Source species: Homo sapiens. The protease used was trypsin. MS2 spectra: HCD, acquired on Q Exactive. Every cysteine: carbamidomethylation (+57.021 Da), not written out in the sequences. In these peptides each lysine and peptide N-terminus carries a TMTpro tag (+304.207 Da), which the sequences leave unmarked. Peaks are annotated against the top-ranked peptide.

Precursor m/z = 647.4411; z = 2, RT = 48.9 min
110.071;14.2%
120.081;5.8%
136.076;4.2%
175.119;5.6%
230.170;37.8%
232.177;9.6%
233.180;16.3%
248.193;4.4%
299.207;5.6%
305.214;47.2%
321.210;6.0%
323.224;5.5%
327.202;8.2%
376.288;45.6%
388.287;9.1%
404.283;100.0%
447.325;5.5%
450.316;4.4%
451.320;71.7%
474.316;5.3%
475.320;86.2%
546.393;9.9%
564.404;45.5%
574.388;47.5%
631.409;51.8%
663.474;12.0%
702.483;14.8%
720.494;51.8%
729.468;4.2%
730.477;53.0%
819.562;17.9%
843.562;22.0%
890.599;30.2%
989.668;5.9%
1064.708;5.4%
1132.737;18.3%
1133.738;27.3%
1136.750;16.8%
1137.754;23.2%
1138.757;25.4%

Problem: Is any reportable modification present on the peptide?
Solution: No, none.

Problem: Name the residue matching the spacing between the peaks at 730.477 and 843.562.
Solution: Gap 113.085: leucine or isoleucine (L/I), residue mass 113.084.

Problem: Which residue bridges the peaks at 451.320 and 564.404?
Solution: Gap: 113.084 | Match: leucine or isoleucine (L/I) | Residue mass: 113.084

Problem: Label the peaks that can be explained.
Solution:
305.214,whole tag
327.202,internal AVGV
376.288,a1
404.283,b1
447.325,a2
451.320,y1
475.320,b2
546.393,a3
564.404,y2
574.388,b3
631.409,b4
663.474,y3
702.483,y4-H2O
720.494,y4
730.477,b5
819.562,y5
843.562,b6
890.599,y6

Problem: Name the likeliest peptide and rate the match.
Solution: VAVGVIK
Confidence: 99%

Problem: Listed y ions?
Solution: y1, y2, y3, y4, y5 and y6.

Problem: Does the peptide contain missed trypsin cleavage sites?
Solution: None.